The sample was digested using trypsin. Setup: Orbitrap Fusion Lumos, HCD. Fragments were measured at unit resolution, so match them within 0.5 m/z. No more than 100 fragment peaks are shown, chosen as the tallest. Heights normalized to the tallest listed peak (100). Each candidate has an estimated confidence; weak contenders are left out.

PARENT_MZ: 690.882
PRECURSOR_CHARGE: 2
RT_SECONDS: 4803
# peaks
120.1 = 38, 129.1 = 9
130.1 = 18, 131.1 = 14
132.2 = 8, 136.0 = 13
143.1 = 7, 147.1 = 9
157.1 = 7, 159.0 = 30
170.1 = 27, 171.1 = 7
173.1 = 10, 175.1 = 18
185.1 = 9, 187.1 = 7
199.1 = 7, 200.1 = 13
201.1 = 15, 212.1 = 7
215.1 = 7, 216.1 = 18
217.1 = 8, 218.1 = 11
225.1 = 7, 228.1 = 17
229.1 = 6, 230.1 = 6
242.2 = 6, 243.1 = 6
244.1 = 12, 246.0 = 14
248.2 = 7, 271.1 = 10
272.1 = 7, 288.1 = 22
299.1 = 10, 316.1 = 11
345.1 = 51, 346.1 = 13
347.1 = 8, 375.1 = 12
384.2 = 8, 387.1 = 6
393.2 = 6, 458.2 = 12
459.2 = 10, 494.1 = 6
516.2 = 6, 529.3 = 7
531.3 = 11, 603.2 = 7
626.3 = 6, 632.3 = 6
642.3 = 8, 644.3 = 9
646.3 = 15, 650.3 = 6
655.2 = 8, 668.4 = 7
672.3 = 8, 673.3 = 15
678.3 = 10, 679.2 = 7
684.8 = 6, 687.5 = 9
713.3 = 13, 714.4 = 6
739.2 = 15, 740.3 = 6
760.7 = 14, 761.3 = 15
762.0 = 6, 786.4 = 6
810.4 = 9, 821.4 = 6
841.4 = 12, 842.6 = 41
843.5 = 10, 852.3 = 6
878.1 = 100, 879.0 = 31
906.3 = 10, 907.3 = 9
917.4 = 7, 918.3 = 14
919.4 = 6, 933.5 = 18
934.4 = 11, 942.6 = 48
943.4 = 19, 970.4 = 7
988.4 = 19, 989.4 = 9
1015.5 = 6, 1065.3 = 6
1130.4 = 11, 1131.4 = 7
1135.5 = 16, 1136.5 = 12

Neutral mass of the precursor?
The expression (m/z − 1.00728) × 2 evaluates to 1379.749 Da.

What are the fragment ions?
147.1 -> y1, 248.2 -> y2, 345.1 -> y3, 458.2 -> y4, 529.3 -> y5, 642.3 -> y6, 713.3 -> y7, 841.4 -> y8, 988.4 -> y9, 1135.5 -> y10, 159.0 -> b1, 246.0 -> b2, 393.2 -> b3, 739.2 -> b6, 852.3 -> b7, 129.1 -> y1-H2O, 230.1 -> y2-H2O, 970.4 -> y9-H2O, 228.1 -> b2-H2O, 375.1 -> b3-H2O, 650.3 -> b5-H2O, 906.3 -> b8-NH3, 218.1 -> a2, 120.1 -> Imm-F, 714.4 -> y7+i, 740.3 -> b6+i, 989.4 -> y9+i, 1136.5 -> y10+i

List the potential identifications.
(+57.02)-TSFFQALAIPTK
Confidence in the match: high

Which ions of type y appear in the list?
y1, y2, y3, y4, y5, y6, y7, y8, y9 and y10.

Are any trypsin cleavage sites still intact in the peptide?
Zero missed sites.